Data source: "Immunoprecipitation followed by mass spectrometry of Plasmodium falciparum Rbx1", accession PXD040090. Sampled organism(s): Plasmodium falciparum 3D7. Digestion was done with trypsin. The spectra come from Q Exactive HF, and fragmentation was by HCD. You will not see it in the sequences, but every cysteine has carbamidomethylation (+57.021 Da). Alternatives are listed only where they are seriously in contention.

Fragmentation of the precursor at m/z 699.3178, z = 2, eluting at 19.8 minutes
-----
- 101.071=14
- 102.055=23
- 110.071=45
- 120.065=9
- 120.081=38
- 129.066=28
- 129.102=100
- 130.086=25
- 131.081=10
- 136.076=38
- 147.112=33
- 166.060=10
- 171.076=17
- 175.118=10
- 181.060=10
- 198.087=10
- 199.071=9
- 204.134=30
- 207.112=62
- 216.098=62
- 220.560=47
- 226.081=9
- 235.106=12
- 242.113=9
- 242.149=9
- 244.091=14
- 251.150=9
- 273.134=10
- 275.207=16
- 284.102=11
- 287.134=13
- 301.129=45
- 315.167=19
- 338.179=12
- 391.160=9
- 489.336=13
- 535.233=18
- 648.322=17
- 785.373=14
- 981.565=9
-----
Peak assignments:
147.112: y1 +K
204.134: y2 +G
535.233: y5 +SDE
648.322: y6 +L
785.373: y7 +H
235.106: b2 +SF
129.102: y1-H2O
130.086: y1-NH3
315.167: y3-H2O
207.112: a2
338.179: internal HLS
102.055: immonium E
110.071: immonium H
120.081: immonium F
136.076: immonium Y
Call: SFNTYHLSDEGK
Certainty: high
Also possible: none found
Calculated monoisotopic mass: 1396.6259 Da | Precursor error: -3.5 ppm | Intensity explained: 54% | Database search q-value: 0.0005 | Protein's organism: Plasmodium falciparum | Neutral mass: 1396.621 Da